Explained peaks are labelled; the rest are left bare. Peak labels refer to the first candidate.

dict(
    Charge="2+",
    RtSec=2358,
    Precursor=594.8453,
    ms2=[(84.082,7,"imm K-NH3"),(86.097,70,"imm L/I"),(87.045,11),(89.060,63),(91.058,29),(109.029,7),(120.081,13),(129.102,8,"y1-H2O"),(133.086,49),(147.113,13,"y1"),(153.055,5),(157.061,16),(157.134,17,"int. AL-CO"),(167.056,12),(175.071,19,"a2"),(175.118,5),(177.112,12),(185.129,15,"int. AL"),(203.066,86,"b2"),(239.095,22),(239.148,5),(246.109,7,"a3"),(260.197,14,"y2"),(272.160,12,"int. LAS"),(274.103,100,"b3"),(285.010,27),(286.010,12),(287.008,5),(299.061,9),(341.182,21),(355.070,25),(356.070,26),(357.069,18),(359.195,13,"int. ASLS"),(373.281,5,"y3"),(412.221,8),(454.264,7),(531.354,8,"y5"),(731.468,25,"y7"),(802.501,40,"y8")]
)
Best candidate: SDALASLSALLK
Probability: 0.99
PTMs: none
Calculated mass: 1187.6762 Da
Source protein: Probable 26S proteasome regulatory subunit rpn-6.2 (LMXM_02_0370, E9AJK0)
Taxon: Leishmania mexicana

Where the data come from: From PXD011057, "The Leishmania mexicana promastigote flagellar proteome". The sample is from Leishmania mexicana MHOM/GT/2001/U1103. The study defines the protein composition of the Leishmania mexicana promastigote flagellum. Promastigotes were deflagellated by calcium shock and mechanical shearing; isolated flagella and deflagellated cell bodies were each split into detergent-soluble and detergent-insoluble fractions, and the four fractions were compared by label-free spectral index quantitation (SINQ) to find proteins enriched in each. Proteins were digested with trypsin. The mass spectrometer was Q Exactive.